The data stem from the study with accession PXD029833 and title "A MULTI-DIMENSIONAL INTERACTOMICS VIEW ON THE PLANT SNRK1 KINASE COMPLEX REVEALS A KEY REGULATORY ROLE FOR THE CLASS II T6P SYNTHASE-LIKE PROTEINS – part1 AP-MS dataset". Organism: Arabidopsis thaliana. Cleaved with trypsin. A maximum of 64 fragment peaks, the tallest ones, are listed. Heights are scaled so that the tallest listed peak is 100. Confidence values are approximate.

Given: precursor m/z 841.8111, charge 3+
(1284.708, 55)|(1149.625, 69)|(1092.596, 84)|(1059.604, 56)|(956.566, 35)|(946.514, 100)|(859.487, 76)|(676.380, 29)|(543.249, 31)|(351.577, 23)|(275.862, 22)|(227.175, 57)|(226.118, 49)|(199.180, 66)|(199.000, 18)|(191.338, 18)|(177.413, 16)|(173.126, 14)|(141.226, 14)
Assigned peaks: 859.487 y7; 946.514 y8; 1059.604 y9; 1284.708 y11; 1092.596 y19^2; 227.175 b2; 199.180 a2; 226.118 int(PQ)
Peptide call: LLIGTLSHEKFPQLSTEIVLER
Probability: 0.90
Modifications: none | Calculated monoisotopic mass: 2522.4108 Da | Error: +0.3 ppm | Matched intensity: 65% | Backbone bonds with an ion: 6 of 21 | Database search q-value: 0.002